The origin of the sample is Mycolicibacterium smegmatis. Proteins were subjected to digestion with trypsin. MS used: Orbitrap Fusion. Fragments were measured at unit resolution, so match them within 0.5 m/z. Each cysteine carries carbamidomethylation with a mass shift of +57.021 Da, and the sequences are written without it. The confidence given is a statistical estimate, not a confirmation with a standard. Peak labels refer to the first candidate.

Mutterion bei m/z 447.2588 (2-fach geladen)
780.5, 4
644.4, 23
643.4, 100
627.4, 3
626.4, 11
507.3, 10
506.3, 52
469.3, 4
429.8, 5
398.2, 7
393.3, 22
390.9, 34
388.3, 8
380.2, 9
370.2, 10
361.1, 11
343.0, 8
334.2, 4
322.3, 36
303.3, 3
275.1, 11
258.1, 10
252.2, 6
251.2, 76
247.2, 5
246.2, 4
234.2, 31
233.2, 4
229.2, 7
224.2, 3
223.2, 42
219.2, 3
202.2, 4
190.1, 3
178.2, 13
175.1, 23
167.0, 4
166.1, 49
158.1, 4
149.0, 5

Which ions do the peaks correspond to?
158.1 is y1-NH3, 175.1 is y1, 223.2 is a2, 229.2 is y2-NH3, 233.2 is b2-H2O, 246.2 is y2, 251.2 is b2, 322.3 is y5^2, 370.2 is b3-H2O, 388.3 is b3, 390.9 is y6^2, 393.3 is y3, 506.3 is y4, 507.3 is y4 isotope, 626.4 is y5-NH3, 627.4 is y5-NH3 isotope, 643.4 is y5, 644.4 is y5 isotope, 780.5 is y6

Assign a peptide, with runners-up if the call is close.
IHHLFAR, probability 99%

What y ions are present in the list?
y1, y2, y3, y4, y5 and y6.

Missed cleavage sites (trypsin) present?
No missed cleavages.

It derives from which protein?
N5-carboxyaminoimidazole ribonucleotide synthase (purK, I7FHE6), residues 342 to 348.